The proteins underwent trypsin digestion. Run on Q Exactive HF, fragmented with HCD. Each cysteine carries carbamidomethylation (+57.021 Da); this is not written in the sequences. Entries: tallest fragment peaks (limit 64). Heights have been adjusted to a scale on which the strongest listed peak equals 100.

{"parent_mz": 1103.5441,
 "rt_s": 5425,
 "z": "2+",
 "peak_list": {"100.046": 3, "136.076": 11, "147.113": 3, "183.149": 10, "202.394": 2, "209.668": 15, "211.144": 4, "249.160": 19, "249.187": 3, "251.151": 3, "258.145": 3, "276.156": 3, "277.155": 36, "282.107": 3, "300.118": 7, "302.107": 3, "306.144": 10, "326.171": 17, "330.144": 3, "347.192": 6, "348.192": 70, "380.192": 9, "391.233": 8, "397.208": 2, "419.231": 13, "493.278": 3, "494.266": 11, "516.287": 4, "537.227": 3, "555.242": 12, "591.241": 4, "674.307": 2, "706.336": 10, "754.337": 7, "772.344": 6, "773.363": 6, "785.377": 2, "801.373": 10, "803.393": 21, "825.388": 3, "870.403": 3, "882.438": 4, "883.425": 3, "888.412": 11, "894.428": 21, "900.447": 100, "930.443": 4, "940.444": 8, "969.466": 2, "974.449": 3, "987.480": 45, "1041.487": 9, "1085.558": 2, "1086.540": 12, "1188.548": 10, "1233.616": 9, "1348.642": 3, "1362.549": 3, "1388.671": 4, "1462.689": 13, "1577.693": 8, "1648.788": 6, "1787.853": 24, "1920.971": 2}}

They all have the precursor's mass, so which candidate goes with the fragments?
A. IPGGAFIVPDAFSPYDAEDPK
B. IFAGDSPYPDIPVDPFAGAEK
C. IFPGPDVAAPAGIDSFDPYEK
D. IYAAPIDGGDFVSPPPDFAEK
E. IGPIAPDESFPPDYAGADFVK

Select D (IYAAPIDGGDFVSPPPDFAEK). Matches (b and y ions) = 3 for A, 3 for B, 2 for C, 18 for D and 1 for E.

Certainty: confident, 99%
Annotation:
* 136.076 = imm Y
* 147.113 = y1+
* 183.149 = int PI-CO
* 211.144 = int PI
* 249.160 = a2+
* 258.145 = y2-H2O+
* 276.156 = y2+
* 277.155 = b2+
* 306.144 = int YAA
* 326.171 = int PID
* 347.192 = y3+
* 348.192 = b3+
* 391.233 = a4+
* 397.208 = int APID
* 419.231 = b4+
* 494.266 = y4+
* 516.287 = b5+
* 555.242 = int PIDGGD
* 706.336 = y6+
* 785.377 = y7-H2O+
* 803.393 = y7+
* 882.438 = y8-H2O+
* 883.425 = y8-NH3+
* 894.428 = y17++
* 900.447 = y8+
* 969.466 = y9-H2O+
* 987.480 = y9+
* 1086.540 = y10+
* 1233.616 = y11+
* 1348.642 = y12+
* 1462.689 = y14+
* 1787.853 = y17+